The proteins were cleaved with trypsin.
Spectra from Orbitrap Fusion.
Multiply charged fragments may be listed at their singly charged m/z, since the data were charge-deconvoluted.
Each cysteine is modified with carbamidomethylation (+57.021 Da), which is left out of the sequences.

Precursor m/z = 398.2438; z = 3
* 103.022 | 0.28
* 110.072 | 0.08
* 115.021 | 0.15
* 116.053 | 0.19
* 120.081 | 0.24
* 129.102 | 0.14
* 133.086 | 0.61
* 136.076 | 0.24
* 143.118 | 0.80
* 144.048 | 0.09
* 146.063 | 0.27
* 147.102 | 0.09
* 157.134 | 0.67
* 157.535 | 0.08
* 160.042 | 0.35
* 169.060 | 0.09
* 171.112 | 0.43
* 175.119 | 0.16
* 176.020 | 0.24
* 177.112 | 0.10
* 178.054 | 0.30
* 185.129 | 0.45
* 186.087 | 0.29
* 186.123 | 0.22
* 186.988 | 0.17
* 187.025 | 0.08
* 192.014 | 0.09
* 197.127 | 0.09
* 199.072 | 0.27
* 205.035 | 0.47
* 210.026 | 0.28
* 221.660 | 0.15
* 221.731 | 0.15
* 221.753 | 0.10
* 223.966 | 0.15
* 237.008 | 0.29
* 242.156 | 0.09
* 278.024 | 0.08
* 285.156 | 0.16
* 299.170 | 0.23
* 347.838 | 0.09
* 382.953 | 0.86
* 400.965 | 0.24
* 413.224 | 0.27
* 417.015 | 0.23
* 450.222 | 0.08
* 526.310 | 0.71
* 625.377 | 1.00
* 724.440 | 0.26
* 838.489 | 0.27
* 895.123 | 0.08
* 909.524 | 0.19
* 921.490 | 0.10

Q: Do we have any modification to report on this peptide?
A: No, none.

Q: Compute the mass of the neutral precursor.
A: The expression (m/z − 1.00728) × 3 evaluates to 1191.710 Da.

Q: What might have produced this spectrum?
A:
  VALANVVLHTR: high, 99%

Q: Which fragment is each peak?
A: 110.072 Imm-H | 143.118 a2 | 171.112 b2 | 175.119 y1 | 285.156 ANV internal | 299.170 LAN internal | 413.224 y3 | 526.310 y4 | 625.377 y5 | 724.440 y6 | 838.489 y7 | 909.524 y8

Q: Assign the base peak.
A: m/z 625.377 is identified as y5, representing the last 5 residues (VLHTR), charge 1+.

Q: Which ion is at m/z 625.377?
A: It is y5 at m/z 625.377: the last 5 residues (VLHTR), charge 1+.

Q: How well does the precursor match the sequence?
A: The error is +0.7 ppm relative to the theoretical m/z of 398.2435.

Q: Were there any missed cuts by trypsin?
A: Missed sites: 0.